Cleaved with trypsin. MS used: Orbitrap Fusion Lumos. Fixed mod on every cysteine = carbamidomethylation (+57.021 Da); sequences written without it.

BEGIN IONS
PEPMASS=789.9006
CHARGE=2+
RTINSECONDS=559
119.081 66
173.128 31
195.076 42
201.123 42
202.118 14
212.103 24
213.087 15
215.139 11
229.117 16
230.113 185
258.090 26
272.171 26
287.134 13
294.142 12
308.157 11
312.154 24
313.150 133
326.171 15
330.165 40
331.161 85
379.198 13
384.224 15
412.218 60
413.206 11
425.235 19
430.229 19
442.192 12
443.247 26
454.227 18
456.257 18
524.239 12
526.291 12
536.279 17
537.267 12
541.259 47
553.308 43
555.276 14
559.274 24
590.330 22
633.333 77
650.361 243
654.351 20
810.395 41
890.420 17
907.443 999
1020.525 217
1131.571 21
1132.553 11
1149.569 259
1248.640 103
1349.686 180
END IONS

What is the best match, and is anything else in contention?
TQTVELPCPPPSPR
P(correct): 99%

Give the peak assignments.
y2 +PR: 272.171
y4 +PS: 456.257
y5 +P: 553.308
y6 +P: 650.361
y7 +C: 810.395
y8 +P: 907.443
y8²⁺: 454.227
y9 +L: 1020.525
y10 +E: 1149.569
y11 +V: 1248.640
y12 +T: 1349.686
b2 +TQ: 230.113
b3 +T: 331.161
b4 +V: 430.229
b5 +E: 559.274
y5-NH3: 536.279
y6-NH3: 633.333
y8-NH3: 890.420
y10-NH3: 1132.553
b2-H2O: 212.103
b2-NH3: 213.087
b3-H2O: 313.150
b4-H2O: 412.218
b4-NH3: 413.206
b5-H2O: 541.259
b6-H2O: 654.351
a2: 202.118
internal TV-CO: 173.128
internal TV: 201.123
internal VE: 229.117
internal PC: 258.090
internal TVE-H2O: 312.154
internal TVE: 330.165
internal PPPS: 379.198
internal TVEL: 443.247

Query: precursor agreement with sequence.
The calculated value is m/z 789.9009, and the resulting error is -0.3 ppm.

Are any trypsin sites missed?
No.

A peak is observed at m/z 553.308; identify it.
The ion y5 accounts for m/z 553.308: the last 5 residues (PPSPR), charge 1+.